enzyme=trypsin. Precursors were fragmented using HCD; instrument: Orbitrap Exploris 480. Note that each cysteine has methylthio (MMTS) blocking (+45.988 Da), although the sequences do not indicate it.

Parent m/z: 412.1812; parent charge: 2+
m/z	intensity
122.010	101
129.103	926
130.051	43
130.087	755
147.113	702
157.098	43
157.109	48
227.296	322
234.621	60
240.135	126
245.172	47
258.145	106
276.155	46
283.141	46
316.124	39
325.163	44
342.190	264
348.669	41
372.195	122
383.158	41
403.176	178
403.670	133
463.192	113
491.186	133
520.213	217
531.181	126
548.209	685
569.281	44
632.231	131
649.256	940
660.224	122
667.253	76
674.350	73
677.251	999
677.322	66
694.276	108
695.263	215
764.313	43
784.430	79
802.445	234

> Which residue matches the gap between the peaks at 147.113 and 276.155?
For a gap of 129.042, the match is glutamate (E), with residue mass 129.043.

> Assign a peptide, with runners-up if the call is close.
RANCGEK (confident, 98%)

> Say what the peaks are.
129.103 (y1-H2O), 130.087 (y1-NH3), 147.113 (y1), 258.145 (y2-H2O), 276.155 (y2), 325.163 (b3-NH3), 342.190 (b3), 403.176 (p-H2O²⁺), 403.670 (p-NH3²⁺), 463.192 (a4), 491.186 (b4), 520.213 (a5), 531.181 (b5-NH3), 548.209 (b5), 649.256 (a6), 660.224 (b6-NH3), 667.253 (y6), 677.251 (b6)

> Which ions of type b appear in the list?
b3, b4, b5 and b6.

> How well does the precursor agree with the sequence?
Calculated m/z 412.1811 implies an error of +0.2 ppm.

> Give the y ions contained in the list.
y1, y2 and y6.

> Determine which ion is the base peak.
Ion: b6. m/z: 677.251. Corresponds to the first 6 residues (RANCGE), charge 1+.